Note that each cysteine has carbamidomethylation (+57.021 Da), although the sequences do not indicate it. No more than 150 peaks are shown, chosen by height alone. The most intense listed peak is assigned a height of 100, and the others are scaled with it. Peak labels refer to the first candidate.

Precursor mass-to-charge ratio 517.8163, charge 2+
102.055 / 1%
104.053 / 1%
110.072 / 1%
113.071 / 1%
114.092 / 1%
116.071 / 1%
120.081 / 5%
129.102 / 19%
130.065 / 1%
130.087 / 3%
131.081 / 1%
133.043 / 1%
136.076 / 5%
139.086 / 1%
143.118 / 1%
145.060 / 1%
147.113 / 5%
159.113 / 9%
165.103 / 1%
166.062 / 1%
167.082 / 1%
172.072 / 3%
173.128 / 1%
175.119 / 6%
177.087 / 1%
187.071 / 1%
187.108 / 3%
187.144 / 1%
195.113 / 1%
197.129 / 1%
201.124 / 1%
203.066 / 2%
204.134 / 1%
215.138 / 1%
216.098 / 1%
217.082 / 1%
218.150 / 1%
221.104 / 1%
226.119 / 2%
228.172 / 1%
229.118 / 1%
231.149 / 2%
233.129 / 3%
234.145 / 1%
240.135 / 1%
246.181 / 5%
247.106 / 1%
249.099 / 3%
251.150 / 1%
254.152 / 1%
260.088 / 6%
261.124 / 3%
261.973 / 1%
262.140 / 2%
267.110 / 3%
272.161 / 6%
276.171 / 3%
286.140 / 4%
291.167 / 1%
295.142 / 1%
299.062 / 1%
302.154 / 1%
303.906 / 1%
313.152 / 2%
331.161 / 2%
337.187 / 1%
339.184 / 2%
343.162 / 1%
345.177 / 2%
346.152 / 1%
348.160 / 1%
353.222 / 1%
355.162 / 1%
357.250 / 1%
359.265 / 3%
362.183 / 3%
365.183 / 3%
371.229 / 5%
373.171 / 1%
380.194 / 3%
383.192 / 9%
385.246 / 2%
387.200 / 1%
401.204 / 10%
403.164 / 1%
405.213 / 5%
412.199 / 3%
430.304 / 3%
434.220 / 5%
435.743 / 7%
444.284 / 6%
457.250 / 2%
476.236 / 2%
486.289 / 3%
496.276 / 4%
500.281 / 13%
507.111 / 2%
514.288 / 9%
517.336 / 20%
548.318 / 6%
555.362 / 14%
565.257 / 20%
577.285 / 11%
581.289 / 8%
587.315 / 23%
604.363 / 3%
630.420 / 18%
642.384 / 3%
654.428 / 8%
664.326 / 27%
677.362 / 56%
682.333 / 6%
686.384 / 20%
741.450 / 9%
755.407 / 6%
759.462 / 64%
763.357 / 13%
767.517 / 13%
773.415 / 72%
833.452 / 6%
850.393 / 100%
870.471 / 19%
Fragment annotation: 759.462 is y7, 587.315 is b5-H2O, 129.102 is y1-H2O, 630.420 is y6, 401.204 is internal EISA, 741.450 is y7-H2O, 444.284 is y8^2, 272.161 is internal ISA, 405.213 is b3, 147.113 is y1, 120.081 is immonium F, 246.181 is y2, 371.229 is y7-H2O^2, 359.265 is y3, 276.171 is b2, 130.087 is y1-NH3, 430.304 is y4, 385.246 is internal ISAL, 254.152 is internal ISA-H2O, 387.200 is b3-H2O, 228.172 is y2-H2O, 102.055 is immonium E
Top candidate: FKEISALVK
Probability: 0.99
Alternative assignments: n/a
Chemical formula: C49H83N11O13
Precursor error: +0.8 ppm
Matched intensity: 25%
Bonds covered: 7 of 8
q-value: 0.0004
Protein: Isochorismatase-like domain-containing protein (PPAR00522_LOCUS15219, A0A7S0V9V2)
Observed mass: 1033.618 Da
Residues whose order the peaks leave open: I4-S5

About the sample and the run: The biological material was derived from Polytomella sp. SAG 198.80. Sample details: strain: SAG 198.80; material: cells; medium: HBP medium with butyrate (1 gC/L); time: exponential growth phase. The peptides result from digestion with trypsin. These spectra were measured on Q Exactive HF.